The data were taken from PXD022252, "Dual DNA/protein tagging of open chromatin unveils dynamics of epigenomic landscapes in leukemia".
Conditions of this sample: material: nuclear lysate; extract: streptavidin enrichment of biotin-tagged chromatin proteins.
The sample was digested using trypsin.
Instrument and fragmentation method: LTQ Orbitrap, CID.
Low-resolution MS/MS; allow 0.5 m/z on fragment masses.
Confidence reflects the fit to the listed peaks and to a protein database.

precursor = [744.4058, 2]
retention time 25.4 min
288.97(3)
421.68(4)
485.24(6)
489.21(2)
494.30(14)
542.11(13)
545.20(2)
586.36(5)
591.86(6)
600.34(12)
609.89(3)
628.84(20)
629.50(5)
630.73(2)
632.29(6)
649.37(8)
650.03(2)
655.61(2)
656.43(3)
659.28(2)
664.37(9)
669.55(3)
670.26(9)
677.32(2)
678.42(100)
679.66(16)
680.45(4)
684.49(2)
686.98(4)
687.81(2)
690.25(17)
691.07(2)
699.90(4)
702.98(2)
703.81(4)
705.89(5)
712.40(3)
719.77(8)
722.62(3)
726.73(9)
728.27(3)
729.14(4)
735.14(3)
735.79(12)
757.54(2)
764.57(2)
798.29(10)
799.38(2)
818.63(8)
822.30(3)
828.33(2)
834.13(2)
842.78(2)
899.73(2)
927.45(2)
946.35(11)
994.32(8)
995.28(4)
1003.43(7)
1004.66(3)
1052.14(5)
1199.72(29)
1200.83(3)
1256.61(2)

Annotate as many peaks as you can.
- 288.97: y3 +GVN
- 485.24: y5 +PV
- 542.11: y6 +G
- 670.26: y7 +Q
- 798.29: y8 +Q
- 994.32: y10 +PV
- 494.30: b2 +(+229.16)-YT
- 690.25: b4 +PV
- 818.63: b5 +Q
- 946.35: b6 +Q
- 1003.43: b7 +G
- 1199.72: b9 +PV
- 1256.61: b10 +G
- 691.07: b4 13C
- 799.38: y8 13C
- 995.28: y10 13C
- 1200.83: b9 13C

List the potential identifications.
(+229.16)-YTPVQQGPVGVN (99%)

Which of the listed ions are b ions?
b2, b4, b5, b6, b7, b9 and b10.